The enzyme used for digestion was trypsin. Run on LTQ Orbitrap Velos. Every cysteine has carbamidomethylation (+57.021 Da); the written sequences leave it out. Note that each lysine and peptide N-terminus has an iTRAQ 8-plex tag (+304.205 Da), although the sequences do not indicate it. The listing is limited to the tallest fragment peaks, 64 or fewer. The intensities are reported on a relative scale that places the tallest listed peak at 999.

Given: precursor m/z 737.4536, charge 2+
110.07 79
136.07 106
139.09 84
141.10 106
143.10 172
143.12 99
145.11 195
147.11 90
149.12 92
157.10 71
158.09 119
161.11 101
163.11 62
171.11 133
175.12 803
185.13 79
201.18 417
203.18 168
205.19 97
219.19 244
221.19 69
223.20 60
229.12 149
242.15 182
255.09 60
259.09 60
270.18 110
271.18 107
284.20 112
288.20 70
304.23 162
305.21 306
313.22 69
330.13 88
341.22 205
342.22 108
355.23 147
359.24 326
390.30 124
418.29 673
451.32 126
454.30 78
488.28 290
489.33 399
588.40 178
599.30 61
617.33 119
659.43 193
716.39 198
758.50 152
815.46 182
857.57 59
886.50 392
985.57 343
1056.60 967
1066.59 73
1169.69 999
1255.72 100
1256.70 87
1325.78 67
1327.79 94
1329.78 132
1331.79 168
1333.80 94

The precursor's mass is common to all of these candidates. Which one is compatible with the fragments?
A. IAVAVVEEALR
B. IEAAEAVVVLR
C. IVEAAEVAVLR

Selected: A, IAVAVVEEALR. Looking at matched b and y ions, we get 16 for A, 4 for B and 4 for C.

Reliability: 0.99
Marked peaks: 158.09 -> y1-NH3, 171.11 -> int. AV, 175.12 -> y1, 185.13 -> int. AL, 229.12 -> int. VE, 242.15 -> int. AVA, 259.09 -> int. EE, 270.18 -> int. VAV, 271.18 -> y2-NH3, 288.20 -> y2, 305.21 -> intact tag, 330.13 -> int. EEA, 341.22 -> int. AVAV, 342.22 -> y3-NH3, 359.24 -> y3, 390.30 -> a1, 418.29 -> b1, 488.28 -> y4, 489.33 -> b2, 588.40 -> b3, 617.33 -> y5, 659.43 -> b4, 716.39 -> y6, 758.50 -> b5, 815.46 -> y7, 857.57 -> b6, 886.50 -> y8, 985.57 -> y9, 1056.60 -> y10